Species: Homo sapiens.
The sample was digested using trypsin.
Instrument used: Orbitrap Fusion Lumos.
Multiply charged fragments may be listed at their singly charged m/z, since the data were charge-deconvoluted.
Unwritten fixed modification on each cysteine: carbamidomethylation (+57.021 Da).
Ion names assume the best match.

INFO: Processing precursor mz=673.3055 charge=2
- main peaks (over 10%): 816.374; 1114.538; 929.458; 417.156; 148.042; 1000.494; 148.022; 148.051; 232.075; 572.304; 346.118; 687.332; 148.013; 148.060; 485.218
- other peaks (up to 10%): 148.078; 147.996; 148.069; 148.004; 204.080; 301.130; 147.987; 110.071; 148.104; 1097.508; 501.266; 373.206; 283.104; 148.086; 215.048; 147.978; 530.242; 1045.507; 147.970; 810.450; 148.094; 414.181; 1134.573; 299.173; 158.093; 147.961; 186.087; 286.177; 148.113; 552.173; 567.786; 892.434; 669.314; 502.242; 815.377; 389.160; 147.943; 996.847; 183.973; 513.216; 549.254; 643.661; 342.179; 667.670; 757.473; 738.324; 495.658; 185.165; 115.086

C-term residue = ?
Arginine, i.e. R.

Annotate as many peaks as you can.
286.177 y2+ +TR[+10.0083]; 373.206 y3+ +S; 501.266 y4+ +Q; 572.304 y5+ +A; 687.332 y6+ +D; 816.374 y7+ +E; 929.458 y8+ +I; 1000.494 y9+ +A; 1114.538 y10+ +N; 232.075 b2+ +AC; 346.118 b3+ +N; 417.156 b4+ +A; 530.242 b5+ +I; 669.314 y6-H2O+; 1097.508 y10-NH3+; 549.254 y10-NH3++; 513.216 b5-NH3+; 204.080 a2+; 389.160 a4+; 502.242 a5+; 158.093 int. NA-CO; 186.087 int. NA; 299.173 int. NAI

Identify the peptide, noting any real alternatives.
1. ACNAIEDAQSTR[+10.0083], 99%

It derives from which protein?
Intermembrane lipid transfer protein VPS13C (VPS13C, Q709C8), residues 3722 to 3733.